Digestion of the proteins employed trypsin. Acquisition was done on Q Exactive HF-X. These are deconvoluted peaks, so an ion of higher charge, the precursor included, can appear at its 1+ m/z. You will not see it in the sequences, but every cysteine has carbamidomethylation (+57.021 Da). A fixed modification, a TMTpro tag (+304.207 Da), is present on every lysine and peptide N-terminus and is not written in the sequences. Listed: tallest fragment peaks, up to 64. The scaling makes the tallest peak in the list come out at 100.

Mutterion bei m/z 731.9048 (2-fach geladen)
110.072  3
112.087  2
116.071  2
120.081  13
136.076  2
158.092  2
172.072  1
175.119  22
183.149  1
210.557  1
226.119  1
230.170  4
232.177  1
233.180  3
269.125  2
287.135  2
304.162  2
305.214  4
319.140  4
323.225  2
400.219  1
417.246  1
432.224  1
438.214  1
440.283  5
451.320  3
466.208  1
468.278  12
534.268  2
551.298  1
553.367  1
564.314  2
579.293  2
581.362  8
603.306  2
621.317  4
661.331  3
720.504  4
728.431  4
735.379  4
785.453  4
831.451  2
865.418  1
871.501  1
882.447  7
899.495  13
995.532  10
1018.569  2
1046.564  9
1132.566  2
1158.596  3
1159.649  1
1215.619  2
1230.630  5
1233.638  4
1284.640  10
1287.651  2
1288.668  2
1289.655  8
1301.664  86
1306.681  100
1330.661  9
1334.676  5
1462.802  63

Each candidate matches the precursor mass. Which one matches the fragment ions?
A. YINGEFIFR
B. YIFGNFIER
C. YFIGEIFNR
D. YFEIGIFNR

B

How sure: 99%
Matched peaks:
imm R-NH3	112.087
imm F	120.081
imm Y	136.076
y1-NH3+	158.092
y1+	175.119
y2-NH3+	287.135
y2+	304.162
intact tag	305.214
int FGN	319.140
y3-NH3+	400.219
y3+	417.246
int IFGN	432.224
a1+	440.283
int FGNF	466.208
b1+	468.278
a2+	553.367
y4+	564.314
b2+	581.362
y5-NH3+	661.331
b3+	728.431
y6+	735.379
b4+	785.453
y7-NH3+	865.418
a5+	871.501
y7+	882.447
b5+	899.495
y8+	995.532
a6+	1018.569
b6+	1046.564
b7+	1159.649
precursor+	1462.802